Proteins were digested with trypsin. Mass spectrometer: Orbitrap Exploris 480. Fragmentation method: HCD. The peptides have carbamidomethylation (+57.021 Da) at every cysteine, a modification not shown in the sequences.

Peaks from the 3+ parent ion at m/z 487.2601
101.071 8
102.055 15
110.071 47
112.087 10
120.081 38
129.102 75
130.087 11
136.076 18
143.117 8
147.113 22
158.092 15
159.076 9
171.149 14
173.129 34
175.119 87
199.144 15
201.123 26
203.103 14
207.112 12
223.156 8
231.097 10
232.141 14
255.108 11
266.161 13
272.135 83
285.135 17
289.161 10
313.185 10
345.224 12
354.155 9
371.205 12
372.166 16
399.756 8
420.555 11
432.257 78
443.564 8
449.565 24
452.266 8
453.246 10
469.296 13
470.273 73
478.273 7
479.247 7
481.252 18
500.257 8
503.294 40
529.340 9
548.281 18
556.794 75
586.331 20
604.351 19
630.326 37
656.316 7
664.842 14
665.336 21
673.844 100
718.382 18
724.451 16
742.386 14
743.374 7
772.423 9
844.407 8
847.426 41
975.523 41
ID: ISFHKENTASIGR
How sure: near certain
Modifications: none; Chemical formula: C63H102N20O20; Calculated monoisotopic mass: 1458.7579 Da; Precursor error: +0.4 ppm; Matched intensity: 63%; Neutral mass: 1458.758 Da; Order taken from the database: N7-T8
Explained peaks: imm. E at 102.055; imm. H at 110.071; imm. R-NH3 at 112.087; imm. F at 120.081; y1-NH3 at 158.092; AS internal at 159.076; a2 at 173.129; y1 at 175.119; b2 at 201.123; y2 at 232.141; HK internal at 266.161; FH internal at 285.135; y3 at 345.224; SFH-H2O internal at 354.155; SFH internal at 372.166; y11 3+ at 420.555; y4 at 432.257; y12 3+ at 449.565; b8 2+ at 479.247; parent-H2O 3+ at 481.252; y5 at 503.294; y10-NH3 2+ at 548.281; y10 2+ at 556.794; y6-H2O at 586.331; y11 2+ at 630.326; y12-H2O 2+ at 664.842; y12-NH3 2+ at 665.336; y12 2+ at 673.844; y7 at 718.382; b6 at 742.386; y8 at 847.426; y9 at 975.523